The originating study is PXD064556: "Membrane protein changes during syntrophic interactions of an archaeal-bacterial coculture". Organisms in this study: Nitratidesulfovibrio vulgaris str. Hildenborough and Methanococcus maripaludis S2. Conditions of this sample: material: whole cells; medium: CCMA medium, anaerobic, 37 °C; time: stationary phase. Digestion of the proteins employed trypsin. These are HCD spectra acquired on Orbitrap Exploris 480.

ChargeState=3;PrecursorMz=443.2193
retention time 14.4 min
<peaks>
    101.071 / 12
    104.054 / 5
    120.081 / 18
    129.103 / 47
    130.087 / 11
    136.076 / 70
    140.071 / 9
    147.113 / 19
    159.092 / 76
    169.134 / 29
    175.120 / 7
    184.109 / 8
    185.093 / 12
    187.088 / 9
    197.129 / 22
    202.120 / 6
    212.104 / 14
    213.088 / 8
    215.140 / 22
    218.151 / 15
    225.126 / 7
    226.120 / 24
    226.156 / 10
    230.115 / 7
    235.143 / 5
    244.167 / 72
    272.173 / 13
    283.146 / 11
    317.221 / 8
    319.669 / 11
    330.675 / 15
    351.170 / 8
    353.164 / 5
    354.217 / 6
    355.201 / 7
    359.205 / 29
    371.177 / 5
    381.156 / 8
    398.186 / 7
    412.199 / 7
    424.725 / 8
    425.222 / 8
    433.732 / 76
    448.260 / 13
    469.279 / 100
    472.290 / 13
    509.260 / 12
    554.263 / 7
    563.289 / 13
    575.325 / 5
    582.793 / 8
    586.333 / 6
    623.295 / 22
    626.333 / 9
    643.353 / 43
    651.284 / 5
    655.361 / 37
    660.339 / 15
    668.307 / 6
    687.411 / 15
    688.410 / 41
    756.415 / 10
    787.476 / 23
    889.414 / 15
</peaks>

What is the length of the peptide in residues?
Residue count: 11.

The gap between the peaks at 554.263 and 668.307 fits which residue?
Subtraction gives 114.044, which matches the residue mass of asparagine (N) (114.043).

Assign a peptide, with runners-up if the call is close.
  YFKDNPDMVAK [very strong]

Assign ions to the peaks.
104.05: imm. M, 120.08: imm. F, 129.10: y1-H2O, 130.09: y1-NH3, 136.08: imm. Y, 147.11: y1, 218.15: y2, 283.15: a2, 317.22: y3, 330.68: y6++, 448.26: y4, 509.26: y9++, 554.26: b4, 563.29: y5, 582.79: y10++, 651.28: b5-NH3, 660.34: y6, 668.31: b5, 889.41: y8